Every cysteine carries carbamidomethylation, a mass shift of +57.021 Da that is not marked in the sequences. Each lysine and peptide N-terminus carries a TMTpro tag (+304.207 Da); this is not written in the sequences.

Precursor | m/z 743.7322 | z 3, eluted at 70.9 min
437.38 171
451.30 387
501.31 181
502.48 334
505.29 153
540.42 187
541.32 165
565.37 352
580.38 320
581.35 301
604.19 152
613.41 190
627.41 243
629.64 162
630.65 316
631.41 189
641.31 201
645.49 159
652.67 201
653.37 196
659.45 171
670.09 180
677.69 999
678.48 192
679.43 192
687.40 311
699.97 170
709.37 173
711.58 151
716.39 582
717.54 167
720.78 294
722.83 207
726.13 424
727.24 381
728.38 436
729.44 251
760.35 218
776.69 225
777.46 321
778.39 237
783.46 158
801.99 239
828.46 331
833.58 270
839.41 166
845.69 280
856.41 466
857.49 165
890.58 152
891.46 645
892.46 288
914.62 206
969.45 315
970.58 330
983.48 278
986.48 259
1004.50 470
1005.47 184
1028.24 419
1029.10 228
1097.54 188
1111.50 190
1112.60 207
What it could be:
1) EQESIIQQLQTSLHDR, probability 99%
Elemental formula: C88[13C]7H158N26[15N]2O33 | Precursor mass error: +1.2 ppm | Bonds covered: 10 of 15 | From protein: Myomegalin (PDE4DIP, Q5VU43) | Position in protein: 575-590 | Order taken from the database: E1-I5, L13-H14
Annotation:
  613.41 y10²⁺
  627.41 y5
  630.65 b8²⁺
  670.09 y11²⁺
  687.40 b9²⁺
  728.38 y6
  729.44 y6+i
  760.35 b4-H2O
  801.99 b11²⁺
  839.41 y7-NH3
  845.69 b12²⁺
  856.41 y7
  857.49 y7+i
  891.46 b5
  892.46 b5+i
  969.45 y8
  970.58 b14²⁺
  986.48 b6-H2O
  1004.50 b6
  1005.47 b6+i
  1028.24 b15²⁺
  1097.54 y9

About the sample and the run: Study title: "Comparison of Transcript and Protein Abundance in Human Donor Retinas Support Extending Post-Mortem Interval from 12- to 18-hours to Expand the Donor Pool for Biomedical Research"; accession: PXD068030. Origin (species): Homo sapiens. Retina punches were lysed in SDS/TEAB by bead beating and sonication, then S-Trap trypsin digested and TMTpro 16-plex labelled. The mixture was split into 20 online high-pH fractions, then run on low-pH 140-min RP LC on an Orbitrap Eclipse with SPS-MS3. Sample conditions: material: retina (macular punch inferior to fovea); mixed in multiplex: post-mortem interval 12 h and 18 h, 7 donors; fraction: high pH fraction 22% acetonitrile. Proteolysis was carried out with trypsin. Spectra were acquired by CID fragmentation; the instrument was Orbitrap Eclipse. Fragment masses are of low resolution, good to about 0.5 m/z.